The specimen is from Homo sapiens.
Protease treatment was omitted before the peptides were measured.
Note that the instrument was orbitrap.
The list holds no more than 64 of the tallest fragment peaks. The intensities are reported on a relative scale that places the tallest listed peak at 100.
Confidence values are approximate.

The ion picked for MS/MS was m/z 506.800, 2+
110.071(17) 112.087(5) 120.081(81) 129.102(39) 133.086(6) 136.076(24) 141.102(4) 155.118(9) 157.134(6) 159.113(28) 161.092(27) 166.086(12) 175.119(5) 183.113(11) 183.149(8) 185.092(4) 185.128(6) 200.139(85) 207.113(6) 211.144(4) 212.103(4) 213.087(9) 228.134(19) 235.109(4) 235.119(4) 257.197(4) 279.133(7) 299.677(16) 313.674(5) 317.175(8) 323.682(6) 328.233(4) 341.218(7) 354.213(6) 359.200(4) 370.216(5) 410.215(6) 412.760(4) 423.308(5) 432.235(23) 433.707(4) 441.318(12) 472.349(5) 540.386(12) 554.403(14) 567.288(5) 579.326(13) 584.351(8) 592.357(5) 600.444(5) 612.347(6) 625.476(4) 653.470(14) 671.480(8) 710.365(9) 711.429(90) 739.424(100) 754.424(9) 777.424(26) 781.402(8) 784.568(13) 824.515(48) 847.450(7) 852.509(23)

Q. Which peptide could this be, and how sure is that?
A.
1. FQRPPLIAA 0.95

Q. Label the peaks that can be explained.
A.
112.09  R-NH3 immonium
120.08  F immonium
161.09  y2
313.67  b5^2
370.22  b6^2
432.24  b3
711.43  a6
739.42  b6
824.52  a7
852.51  b7

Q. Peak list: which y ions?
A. y2.